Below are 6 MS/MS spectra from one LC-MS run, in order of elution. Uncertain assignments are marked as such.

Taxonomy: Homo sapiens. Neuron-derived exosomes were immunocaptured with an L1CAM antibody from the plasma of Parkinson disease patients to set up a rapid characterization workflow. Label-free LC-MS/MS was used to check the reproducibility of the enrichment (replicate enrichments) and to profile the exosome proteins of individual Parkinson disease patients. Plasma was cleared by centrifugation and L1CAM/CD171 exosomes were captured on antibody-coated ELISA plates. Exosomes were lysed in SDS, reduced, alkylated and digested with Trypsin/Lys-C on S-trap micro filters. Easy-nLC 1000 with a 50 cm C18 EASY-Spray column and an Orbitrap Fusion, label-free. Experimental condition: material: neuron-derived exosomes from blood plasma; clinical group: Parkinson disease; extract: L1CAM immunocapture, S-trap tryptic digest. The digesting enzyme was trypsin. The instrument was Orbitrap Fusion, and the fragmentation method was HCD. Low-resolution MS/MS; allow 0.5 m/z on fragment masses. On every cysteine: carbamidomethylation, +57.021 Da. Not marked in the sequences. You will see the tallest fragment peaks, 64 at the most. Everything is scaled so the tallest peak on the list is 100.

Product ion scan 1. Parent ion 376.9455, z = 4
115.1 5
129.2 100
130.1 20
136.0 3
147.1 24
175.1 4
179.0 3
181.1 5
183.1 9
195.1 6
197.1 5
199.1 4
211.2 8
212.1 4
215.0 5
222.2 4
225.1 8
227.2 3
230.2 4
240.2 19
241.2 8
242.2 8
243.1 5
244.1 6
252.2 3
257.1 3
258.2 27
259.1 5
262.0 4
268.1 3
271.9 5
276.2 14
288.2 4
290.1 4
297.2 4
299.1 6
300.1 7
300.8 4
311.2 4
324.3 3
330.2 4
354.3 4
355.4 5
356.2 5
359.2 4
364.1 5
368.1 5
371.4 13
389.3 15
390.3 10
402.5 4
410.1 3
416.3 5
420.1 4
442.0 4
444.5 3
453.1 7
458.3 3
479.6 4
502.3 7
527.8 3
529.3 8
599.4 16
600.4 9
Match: ENHSNYRTLLEK selected as M+1 (confidence 75%); or EQLNELELLM(ox)EK (confidence 20%)
Assignments, assuming the first: 129.2: y1-H2O, 136.0: Imm-Y, 147.1: y1, 244.1: b2, 258.2: y2-H2O, 276.2: y2, 371.4: y6-H2O 2+, 389.3: y3, 502.3: y4

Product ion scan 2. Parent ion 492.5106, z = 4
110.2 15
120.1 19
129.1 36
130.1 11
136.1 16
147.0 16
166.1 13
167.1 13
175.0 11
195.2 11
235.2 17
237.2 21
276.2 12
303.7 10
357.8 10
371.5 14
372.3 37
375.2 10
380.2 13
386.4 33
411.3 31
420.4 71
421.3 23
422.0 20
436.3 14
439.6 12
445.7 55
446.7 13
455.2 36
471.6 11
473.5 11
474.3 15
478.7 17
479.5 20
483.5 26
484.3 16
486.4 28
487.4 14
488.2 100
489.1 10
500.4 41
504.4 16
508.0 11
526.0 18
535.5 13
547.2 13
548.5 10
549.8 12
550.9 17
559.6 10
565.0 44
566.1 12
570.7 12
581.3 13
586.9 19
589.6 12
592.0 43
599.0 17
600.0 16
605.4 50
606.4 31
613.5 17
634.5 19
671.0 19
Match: GHARLVHVEEPHTETVR (confidence 99%)
Calculated monoisotopic mass: 1966.0133 Da
Precursor mass error: -0.0 ppm
Assignments: 110.2: Imm-H, 175.0: y1, 195.2: b2, 375.2: y3, 386.4: b7 2+, 420.4: y7 2+, 455.2: b12 3+, 488.2: p-H2O 4+, 500.4: b9 2+, 504.4: y4, 535.5: b5, 565.0: b10 2+, 592.0: y15 3+, 599.0: y10 2+, 605.4: y5, 613.5: b11 2+, 634.5: b6

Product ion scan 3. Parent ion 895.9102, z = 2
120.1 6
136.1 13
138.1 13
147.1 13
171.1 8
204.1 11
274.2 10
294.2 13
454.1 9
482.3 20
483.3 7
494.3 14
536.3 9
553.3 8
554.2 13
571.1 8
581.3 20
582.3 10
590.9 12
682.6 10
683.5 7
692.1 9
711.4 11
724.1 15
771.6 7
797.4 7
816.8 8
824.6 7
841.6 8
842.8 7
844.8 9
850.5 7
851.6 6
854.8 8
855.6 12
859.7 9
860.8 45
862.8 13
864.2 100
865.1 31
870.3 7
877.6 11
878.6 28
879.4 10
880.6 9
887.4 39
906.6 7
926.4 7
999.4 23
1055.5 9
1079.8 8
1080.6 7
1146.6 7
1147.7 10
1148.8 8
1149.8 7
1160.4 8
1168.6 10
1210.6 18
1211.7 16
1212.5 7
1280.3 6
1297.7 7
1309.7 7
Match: ASGEHVTDEEIESLM(ox)K (confidence 99%)
Calculated monoisotopic mass: 1789.8040 Da
Precursor mass error: +1.0 ppm
Assignments: 147.1: y1, 294.2: y2, 454.1: a5, 482.3: b5, 483.3: b5 isotope, 494.3: y4, 553.3: a6, 581.3: b6, 582.3: b6 isotope, 724.1: y12 2+, 797.4: b8, 816.8: y14 2+, 860.8: y15 2+, 926.4: b9, 1055.5: b10, 1168.6: b11, 1210.6: y10, 1211.7: y10 isotope, 1297.7: b12, 1309.7: y11

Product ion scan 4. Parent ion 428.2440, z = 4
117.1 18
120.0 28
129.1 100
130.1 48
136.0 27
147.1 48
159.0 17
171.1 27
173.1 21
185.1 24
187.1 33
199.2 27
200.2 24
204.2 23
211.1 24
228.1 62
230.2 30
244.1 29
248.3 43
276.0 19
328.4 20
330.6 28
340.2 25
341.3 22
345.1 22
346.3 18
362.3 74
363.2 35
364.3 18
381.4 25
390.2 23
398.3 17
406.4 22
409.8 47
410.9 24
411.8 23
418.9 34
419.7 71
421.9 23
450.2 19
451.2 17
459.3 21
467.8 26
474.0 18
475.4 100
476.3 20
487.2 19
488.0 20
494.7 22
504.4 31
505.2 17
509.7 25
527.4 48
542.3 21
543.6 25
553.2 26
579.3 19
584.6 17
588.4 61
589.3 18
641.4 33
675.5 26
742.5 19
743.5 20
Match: VQLLHTQNTSLINTK (confidence 99%)
Calculated monoisotopic mass: 1708.9472 Da
Precursor mass error: -0.2 ppm
Assignments: 147.1: y1, 228.1: b2, 248.3: y2, 362.3: y3, 419.7: y11 3+, 467.8: b8 2+, 475.4: y4, 476.3: y4 isotope, 588.4: y5, 589.3: y5 isotope, 675.5: y6

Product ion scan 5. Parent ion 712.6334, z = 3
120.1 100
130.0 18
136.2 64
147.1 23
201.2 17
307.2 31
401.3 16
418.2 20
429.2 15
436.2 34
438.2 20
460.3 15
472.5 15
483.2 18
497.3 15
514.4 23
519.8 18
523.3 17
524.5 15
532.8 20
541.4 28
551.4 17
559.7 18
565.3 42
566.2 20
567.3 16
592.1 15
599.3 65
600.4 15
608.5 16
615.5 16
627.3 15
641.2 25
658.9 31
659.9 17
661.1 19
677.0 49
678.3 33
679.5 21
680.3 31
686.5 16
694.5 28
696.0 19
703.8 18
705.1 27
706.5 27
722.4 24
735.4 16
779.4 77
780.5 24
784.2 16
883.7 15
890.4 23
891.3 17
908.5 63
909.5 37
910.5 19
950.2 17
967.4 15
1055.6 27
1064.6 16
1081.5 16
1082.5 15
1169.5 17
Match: YGGCLGNMNNFETLEECK (confidence 99%)
Calculated monoisotopic mass: 2134.8758 Da
Precursor mass error: +1.2 ppm
Assignments: 120.1: Imm-F, 136.2: Imm-Y, 147.1: y1, 307.2: y2, 418.2: y3-H2O, 436.2: y3, 438.2: b4, 523.3: a5, 541.4: b10 2+, 551.4: b5, 565.3: y4, 566.2: y4 isotope, 678.3: y5, 722.4: b7, 779.4: y6, 780.5: y6 isotope, 890.4: y7-H2O, 891.3: y7-H2O isotope, 908.5: y7, 909.5: y7 isotope, 967.4: b9, 1055.6: y8, 1081.5: b10, 1169.5: y9

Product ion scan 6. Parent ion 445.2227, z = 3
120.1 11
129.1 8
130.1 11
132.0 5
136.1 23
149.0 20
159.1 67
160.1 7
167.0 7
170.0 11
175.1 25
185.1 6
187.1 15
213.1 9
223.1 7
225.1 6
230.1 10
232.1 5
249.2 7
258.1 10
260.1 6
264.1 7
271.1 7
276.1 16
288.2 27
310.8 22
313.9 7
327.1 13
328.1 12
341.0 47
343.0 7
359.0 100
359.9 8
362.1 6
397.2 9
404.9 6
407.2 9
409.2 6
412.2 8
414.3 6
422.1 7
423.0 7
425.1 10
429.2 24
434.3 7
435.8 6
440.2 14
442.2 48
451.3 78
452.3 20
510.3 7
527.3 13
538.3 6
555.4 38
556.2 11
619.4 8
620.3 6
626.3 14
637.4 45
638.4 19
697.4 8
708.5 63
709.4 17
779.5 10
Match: DPDNIAAWYLR (confidence 99%)
Calculated monoisotopic mass: 1332.6463 Da
Precursor mass error: +0.0 ppm
Assignments: 136.1: Imm-Y, 159.1: Imm-W, 175.1: y1, 185.1: a2, 213.1: b2, 288.2: y2, 425.1: b4-NH3, 442.2: b4, 451.3: y3, 452.3: y3 isotope, 555.4: b5, 556.2: b5 isotope, 619.4: y4-H2O, 626.3: b6, 637.4: y4, 638.4: y4 isotope, 697.4: b7, 708.5: y5, 709.4: y5 isotope, 779.5: y6